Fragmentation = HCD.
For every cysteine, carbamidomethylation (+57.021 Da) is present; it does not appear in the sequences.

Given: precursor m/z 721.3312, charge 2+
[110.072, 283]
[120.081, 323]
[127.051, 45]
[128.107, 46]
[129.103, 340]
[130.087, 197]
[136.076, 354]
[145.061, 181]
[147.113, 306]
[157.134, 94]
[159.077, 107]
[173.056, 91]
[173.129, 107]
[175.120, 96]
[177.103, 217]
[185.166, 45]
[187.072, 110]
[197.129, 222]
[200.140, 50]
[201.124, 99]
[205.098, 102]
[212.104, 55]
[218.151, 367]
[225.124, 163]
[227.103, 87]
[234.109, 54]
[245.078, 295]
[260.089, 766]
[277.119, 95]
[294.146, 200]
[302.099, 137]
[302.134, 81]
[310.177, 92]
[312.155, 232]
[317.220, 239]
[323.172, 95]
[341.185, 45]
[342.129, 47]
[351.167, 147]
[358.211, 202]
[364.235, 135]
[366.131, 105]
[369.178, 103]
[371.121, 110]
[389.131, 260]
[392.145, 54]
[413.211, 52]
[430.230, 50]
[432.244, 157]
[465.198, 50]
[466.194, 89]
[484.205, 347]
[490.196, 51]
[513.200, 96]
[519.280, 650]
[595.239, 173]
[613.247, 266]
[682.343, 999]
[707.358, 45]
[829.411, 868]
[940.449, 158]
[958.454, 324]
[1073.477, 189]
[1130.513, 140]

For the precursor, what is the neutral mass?
Using (m/z − 1.00728) × 2, the mass is 1440.648 Da.

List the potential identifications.
[Gln->pyro-Glu]-QLSGDEFYSDVAK
Chance of being right: 0.99
Runners-up: none

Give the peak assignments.
| m/z | ion |
|---|---|
| 120.08 | imm. F |
| 127.05 | internal SG-H2O |
| 129.10 | y1-H2O |
| 130.09 | y1-NH3 |
| 136.08 | imm. Y |
| 145.06 | internal SG |
| 147.11 | y1 |
| 173.06 | internal GD |
| 197.13 | a2 |
| 200.14 | y2-H2O |
| 201.12 | y2-NH3 |
| 218.15 | y2 |
| 225.12 | b2 |
| 245.08 | internal DE |
| 260.09 | internal SGD |
| 277.12 | internal EF |
| 294.15 | b3-H2O |
| 302.10 | internal GDE |
| 302.13 | internal SDV |
| 312.16 | b3 |
| 317.22 | y3 |
| 341.19 | a4 |
| 351.17 | b4-H2O |
| 366.13 | internal YSD |
| 369.18 | b4 |
| 389.13 | internal SGDE |
| 392.15 | internal DEF |
| 432.24 | y4 |
| 465.20 | internal YSDV |
| 466.19 | b5-H2O |
| 484.21 | b5 |
| 513.20 | internal FYSD |
| 519.28 | y5 |
| 595.24 | b6-H2O |
| 613.25 | b6 |
| 682.34 | y6 |
| 829.41 | y7 |
| 940.45 | y8-H2O |
| 958.45 | y8 |
| 1073.48 | y9 |
| 1130.51 | y10 |